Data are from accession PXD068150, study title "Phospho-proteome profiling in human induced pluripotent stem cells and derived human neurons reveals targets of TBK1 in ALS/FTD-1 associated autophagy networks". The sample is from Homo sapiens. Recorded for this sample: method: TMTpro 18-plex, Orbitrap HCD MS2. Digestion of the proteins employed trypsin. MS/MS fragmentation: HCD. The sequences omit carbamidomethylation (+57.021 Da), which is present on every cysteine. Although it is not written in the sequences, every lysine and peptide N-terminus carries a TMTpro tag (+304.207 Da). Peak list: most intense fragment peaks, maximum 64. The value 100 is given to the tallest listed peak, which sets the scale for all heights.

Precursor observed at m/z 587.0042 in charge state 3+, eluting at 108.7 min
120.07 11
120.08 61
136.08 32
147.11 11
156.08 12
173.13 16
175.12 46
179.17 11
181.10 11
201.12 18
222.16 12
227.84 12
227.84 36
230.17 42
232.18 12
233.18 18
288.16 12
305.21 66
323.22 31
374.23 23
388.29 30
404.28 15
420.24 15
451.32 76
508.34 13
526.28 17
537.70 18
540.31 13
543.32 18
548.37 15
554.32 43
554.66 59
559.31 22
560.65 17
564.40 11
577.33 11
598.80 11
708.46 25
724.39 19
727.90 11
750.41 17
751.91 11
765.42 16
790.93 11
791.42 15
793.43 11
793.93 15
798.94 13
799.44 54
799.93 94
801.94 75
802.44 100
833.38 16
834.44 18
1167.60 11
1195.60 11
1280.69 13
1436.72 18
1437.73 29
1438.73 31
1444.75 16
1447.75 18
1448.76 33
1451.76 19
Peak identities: 451.32 y1 +K, 564.40 y2 +L, 708.46 y4 +GS, 420.24 b1 +D, 526.28 b6²⁺, 1195.60 b8 +GS, 559.31 b2-NH3, 834.44 b4-NH3, 1167.60 a8, 120.08 Imm-F, 305.21 intact tag
Top hit: DRFQAEGSLK [good, 90%]
Precursor mass error: -0.8 ppm | Share of listed intensity explained: 21% | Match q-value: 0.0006 | Protein: Cell division cycle 7-related protein kinase (CDC7, O00311) | Location: 20-29 | Organism: Homo sapiens | Order not fixed by the main ion series: R2-E6, G7-S8